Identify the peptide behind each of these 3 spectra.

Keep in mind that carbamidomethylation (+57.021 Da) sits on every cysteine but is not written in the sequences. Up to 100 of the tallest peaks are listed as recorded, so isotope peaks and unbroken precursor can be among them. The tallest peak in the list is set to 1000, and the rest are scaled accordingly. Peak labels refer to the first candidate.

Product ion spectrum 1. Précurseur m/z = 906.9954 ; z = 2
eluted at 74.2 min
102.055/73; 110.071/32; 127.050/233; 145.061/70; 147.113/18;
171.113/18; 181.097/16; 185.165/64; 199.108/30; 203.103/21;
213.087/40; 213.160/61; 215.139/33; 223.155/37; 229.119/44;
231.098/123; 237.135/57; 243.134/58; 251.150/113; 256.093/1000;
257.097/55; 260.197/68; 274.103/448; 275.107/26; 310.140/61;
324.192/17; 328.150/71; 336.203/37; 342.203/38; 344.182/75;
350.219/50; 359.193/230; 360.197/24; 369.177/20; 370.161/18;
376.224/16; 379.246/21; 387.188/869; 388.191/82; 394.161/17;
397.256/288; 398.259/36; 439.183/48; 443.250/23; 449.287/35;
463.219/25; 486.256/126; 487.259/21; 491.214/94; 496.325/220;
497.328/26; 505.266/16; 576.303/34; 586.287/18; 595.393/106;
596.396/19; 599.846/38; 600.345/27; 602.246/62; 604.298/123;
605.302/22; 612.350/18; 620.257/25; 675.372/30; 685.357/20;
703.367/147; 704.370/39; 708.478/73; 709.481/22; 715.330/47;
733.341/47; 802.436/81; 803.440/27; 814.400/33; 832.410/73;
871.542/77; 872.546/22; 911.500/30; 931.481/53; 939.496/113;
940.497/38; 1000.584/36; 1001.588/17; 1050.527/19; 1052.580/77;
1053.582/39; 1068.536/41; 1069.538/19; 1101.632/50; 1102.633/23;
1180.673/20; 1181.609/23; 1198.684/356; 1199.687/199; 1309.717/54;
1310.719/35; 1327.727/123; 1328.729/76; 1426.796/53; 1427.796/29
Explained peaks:
y1+ 147.113
y2+ 260.197
y3+ 397.256
y4+ 496.325
y5+ 595.393
y6+ 708.478
y7+ 871.542
y8+ 1000.584
y9+ 1101.632
y10+ 1198.684
y10++ 599.846
y11+ 1327.727
y12+ 1426.796
b1+ 145.061
b2+ 274.103
b3+ 387.188
b4+ 486.256
y3-H2O+ 379.246
y10-H2O+ 1180.673
y11-H2O+ 1309.717
b2-H2O+ 256.093
b3-H2O+ 369.177
a3+ 359.193
internal PT-CO 171.113
internal PT-H2O 181.097
internal LV-CO 185.165
internal PT 199.108
internal TE-CO 203.103
internal TE-H2O 213.087
internal LV 213.160
internal EL-CO 215.139
internal HL-CO 223.155
internal VE 229.119
internal TE 231.098
internal VH 237.135
internal EL 243.134
internal HL 251.150
internal EPT-H2O 310.140
internal ELV-H2O 324.192
internal EPT 328.150
internal VVH 336.203
internal ELV 342.203
internal VHL 350.219
internal YLV 376.224
internal TEY 394.161
internal LVVH 449.287
internal PTEY 491.214
internal EYLV 505.266
internal PTEYL 604.298
internal PTEYLV 703.367
imm E 102.055
imm H 110.071
b2-H2O+ isotope 257.097
b2+ isotope 275.107
a3+ isotope 360.197
b3+ isotope 388.191
y3+ isotope 398.259
b4+ isotope 487.259
y4+ isotope 497.328
y5+ isotope 596.396
y10++ isotope 600.345
internal PTEYL isotope 605.302
internal PTEYLV isotope 704.370
y6+ isotope 709.481
y7+ isotope 872.546
y8+ isotope 1001.588
y9+ isotope 1102.633
y10+ isotope 1199.687
y11-H2O+ isotope 1310.719
y11+ isotope 1328.729
y12+ isotope 1427.796
Possible identities:
  (carb)-TELVEPTEYLVVHLK (0.99)
Chemical formula: C83H133N19O26
Matched intensity: 83%
Protein: Aminopeptidase N (ANPEP, P15144)
Position in protein: 153-167
Precursor neutral mass: 1811.976 Da

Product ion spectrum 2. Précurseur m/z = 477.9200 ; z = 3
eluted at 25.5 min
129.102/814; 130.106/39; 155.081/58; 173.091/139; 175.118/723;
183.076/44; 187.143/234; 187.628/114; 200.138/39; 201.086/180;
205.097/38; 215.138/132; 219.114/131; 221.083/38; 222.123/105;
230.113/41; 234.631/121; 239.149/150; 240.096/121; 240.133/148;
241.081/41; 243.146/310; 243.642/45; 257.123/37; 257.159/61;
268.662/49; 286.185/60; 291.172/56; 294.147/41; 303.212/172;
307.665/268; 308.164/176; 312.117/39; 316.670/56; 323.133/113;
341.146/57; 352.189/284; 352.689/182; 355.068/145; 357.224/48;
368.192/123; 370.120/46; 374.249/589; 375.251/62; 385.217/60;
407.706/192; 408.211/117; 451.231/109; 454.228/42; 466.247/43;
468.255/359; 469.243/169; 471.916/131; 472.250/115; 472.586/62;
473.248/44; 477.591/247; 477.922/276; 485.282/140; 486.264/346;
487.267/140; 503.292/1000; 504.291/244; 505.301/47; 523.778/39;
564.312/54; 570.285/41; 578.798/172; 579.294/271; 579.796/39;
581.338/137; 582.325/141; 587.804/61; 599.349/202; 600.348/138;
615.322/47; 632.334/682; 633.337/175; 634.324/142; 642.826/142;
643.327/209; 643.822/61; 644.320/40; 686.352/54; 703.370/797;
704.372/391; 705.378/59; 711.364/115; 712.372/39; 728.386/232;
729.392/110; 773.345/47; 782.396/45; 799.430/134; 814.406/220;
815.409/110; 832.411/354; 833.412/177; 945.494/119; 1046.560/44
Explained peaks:
y1+ 175.118
y2+ 303.212
y3+ 374.249
y3++ 187.628
y4+ 503.292
y5+ 632.334
y5++ 316.670
y6+ 703.370
y6++ 352.189
y7+ 832.411
y8+ 945.494
y8++ 473.248
y9++ 523.778
y10++ 587.804
b2+ 257.159
b3+ 385.217
b4+ 486.264
b5+ 599.349
b6+ 728.386
b7+ 799.430
y2-NH3+ 286.185
y4-H2O+ 485.282
y4-H2O++ 243.146
y5-H2O++ 307.665
y7-H2O+ 814.406
y7-H2O++ 407.706
y10-H2O++ 578.798
y10-NH3++ 579.294
y11-H2O++ 642.826
y11-NH3++ 643.327
b2-H2O+ 239.149
b2-NH3+ 240.133
b3-NH3+ 368.192
b4-H2O+ 468.255
b4-NH3+ 469.243
b4-H2O++ 234.631
b5-H2O+ 581.338
b5-NH3+ 582.325
b5-H2O++ 291.172
b6-NH3+ 711.364
b7-NH3+ 782.396
a3+ 357.224
parent-NH3+++ 471.916
parent+++ 477.591
internal EA-CO 173.091
internal EA-H2O 183.076
internal TL-CO 187.143
internal AK 200.138
internal EA 201.086
internal TL 215.138
internal QT 230.113
internal QQ 257.123
y5-H2O++ isotope 308.164
y6++ isotope 352.689
y3+ isotope 375.251
y7-H2O++ isotope 408.211
parent-NH3+++ isotope 472.250
parent-NH3+++ 2nd isotope 472.586
parent+++ isotope 477.922
b4+ isotope 487.267
y4+ isotope 504.291
y10-NH3++ isotope 579.796
b5+ isotope 600.348
y5+ isotope 633.337
y11-NH3++ isotope 643.822
y11-NH3++ 2nd isotope 644.320
y6+ isotope 704.372
y6+ 2nd isotope 705.378
b6-NH3+ isotope 712.372
b6+ isotope 729.392
y7-H2O+ isotope 815.409
y7+ isotope 833.412
Possible identities:
  KQQTLEAEEAKR with an M+1 precursor (0.90)
Chemical formula: C59H103N19O22
Matched intensity: 84%
Protein: Drebrin (DBN1, Q16643)
Position in protein: 238-249
Precursor neutral mass: 1430.738 Da (M+1 peak)

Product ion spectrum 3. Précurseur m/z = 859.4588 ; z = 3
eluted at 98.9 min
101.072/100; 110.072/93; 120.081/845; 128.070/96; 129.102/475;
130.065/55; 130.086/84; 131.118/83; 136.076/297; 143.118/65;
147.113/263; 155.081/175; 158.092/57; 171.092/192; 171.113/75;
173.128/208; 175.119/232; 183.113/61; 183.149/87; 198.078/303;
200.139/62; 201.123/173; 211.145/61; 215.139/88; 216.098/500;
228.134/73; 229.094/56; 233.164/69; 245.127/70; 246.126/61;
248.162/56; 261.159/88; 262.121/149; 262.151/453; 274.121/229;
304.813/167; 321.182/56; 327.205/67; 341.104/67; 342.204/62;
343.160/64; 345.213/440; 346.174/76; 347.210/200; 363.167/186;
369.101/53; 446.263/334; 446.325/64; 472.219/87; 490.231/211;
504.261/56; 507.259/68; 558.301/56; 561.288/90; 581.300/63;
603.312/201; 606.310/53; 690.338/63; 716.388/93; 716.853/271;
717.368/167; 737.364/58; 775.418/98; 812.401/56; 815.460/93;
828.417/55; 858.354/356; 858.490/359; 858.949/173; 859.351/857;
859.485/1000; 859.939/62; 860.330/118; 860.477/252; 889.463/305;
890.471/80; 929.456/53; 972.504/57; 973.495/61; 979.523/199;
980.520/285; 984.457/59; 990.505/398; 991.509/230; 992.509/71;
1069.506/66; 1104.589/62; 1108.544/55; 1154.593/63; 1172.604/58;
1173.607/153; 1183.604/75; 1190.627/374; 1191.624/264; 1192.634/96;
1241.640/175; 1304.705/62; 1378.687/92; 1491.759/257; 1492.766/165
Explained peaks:
y1+ 147.113
y2+ 248.162
y3+ 345.213
y4+ 446.263
y5+ 561.288
y7+ 775.418
y8+ 889.463
y9+ 990.505
y11+ 1190.627
b3+ 262.121
b5+ 490.231
b6+ 603.312
b7+ 716.388
b8+ 815.460
y1-H2O+ 129.102
y1-NH3+ 130.086
y3-H2O+ 327.205
y9-H2O+ 972.504
y9-NH3+ 973.495
y11-H2O+ 1172.604
y11-NH3+ 1173.607
b5-H2O+ 472.219
b12-H2O+ 1183.604
internal GGI 228.134
internal IDI 342.204
internal GGID 343.160
imm F 120.081
y8+ isotope 890.471
y9+ isotope 991.509
y9+ 2nd isotope 992.509
y11+ isotope 1191.624
y11+ 2nd isotope 1192.634
Possible identities:
  FGGIDILVNNASAISLTNTLDTPTK with an M+1 precursor (0.85)
  anything else (0.15)
Chemical formula: C113H187N29O39
Matched intensity: 36%
Protein: Hydroxysteroid dehydrogenase-like protein 2 (HSDL2, Q6YN16)
Position in protein: 92-116
Precursor neutral mass: 2575.355 Da (M+1 peak)

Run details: Organism: Homo sapiens. Digestion protease: trypsin. Fragmented using HCD.